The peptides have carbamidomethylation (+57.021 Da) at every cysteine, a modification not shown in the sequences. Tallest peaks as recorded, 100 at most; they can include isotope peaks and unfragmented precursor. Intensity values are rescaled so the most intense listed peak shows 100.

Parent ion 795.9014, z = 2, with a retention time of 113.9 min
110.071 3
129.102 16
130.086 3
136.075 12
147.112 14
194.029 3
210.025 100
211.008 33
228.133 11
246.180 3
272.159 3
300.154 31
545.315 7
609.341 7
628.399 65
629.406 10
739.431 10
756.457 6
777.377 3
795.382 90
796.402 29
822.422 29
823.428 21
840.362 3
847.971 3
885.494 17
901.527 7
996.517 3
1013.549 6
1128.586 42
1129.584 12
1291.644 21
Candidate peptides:
1) ADIYDQEQPATLVK (0.99)
Modified residues: none
Monoisotopic mass: 1589.7937 Da
Precursor mass error: -3.4 ppm
Share of listed intensity explained: 43%
Bonds covered: 8 of 13
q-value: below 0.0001
Taxon: Pseudomonas putida
Neutral mass: 1589.788 Da
Residues whose order the peaks leave open: A1-I3, P9-L12
Identified fragments:
ion	m/z
y(1)	147.112
y(2)	246.180
y(6)	628.399
y(7)	756.457
y(8)	885.494
y(9)	1013.549
y(10)	1128.586
y(11)	1291.644
b(3)	300.154
y(1)-H2O	129.102
y(1)-NH3	130.086
y(7)-NH3	739.431
a(3)	272.159
Imm-Y	136.075
y(6) M+1	629.406
y(10) M+1	1129.584

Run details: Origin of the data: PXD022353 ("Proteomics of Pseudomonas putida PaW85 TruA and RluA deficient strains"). Biological source: Pseudomonas putida KT2440. Proteins were subjected to digestion with trypsin. The instrument was LTQ Orbitrap XL.